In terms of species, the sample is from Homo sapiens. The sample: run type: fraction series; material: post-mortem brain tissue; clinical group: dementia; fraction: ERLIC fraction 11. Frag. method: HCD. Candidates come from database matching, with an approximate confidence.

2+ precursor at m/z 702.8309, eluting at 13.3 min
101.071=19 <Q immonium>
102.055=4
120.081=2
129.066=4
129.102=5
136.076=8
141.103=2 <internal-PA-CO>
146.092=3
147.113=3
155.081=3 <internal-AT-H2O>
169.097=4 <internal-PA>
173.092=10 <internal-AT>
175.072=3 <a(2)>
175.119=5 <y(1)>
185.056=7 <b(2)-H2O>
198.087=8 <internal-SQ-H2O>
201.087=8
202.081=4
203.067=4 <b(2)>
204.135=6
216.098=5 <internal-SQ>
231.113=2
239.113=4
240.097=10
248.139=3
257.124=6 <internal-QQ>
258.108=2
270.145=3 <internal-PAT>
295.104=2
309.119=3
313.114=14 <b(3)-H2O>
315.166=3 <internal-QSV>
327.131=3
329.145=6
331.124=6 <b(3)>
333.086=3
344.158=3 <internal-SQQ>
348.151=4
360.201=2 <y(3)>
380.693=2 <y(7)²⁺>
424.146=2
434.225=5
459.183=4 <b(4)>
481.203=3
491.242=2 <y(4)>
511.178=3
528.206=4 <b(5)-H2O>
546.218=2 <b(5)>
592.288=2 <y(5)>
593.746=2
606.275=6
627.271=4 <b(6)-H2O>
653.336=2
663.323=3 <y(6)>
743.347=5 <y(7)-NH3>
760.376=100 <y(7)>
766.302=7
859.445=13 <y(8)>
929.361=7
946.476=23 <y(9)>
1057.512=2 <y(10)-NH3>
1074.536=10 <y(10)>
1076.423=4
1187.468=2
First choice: N(+0.98)SQQSVPATMNAR (confidence 90%); NSQ(+0.98)QSVPATMNAR (confidence 5%)
Molecular formula: C55H93N19O22S | Bond coverage: 10 of 12 | Protein match: Tenascin-R (TNR, Q92752) | Organism: Homo sapiens | Observed mass: 1403.647 Da